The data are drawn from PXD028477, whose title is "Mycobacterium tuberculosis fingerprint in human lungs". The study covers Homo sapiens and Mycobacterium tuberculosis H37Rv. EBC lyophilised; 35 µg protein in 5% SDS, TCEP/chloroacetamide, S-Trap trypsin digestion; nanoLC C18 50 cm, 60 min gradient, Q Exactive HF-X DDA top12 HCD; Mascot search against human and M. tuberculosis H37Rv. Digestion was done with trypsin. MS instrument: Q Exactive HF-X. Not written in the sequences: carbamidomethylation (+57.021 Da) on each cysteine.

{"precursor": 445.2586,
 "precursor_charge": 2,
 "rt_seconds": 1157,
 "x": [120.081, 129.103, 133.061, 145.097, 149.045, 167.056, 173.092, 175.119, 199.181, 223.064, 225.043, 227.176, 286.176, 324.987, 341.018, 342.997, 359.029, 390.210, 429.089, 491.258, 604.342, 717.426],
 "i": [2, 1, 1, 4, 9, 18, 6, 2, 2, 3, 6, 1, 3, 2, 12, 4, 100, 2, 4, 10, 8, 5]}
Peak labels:
175.119: y1+ +R
390.210: y4+ +GAS
491.258: y5+ +T
604.342: y6+ +I
717.426: y7+ +I
173.092: b2+ +TA
286.176: b3+ +I
145.097: a2+
Ranking:
- TAIITGASR (99%)
Modified residues: none; Precursor mass error: -0.3 ppm; Bond coverage: 5 of 8; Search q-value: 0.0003; Species: Mycobacterium tuberculosis; Measured neutral mass: 888.503 Da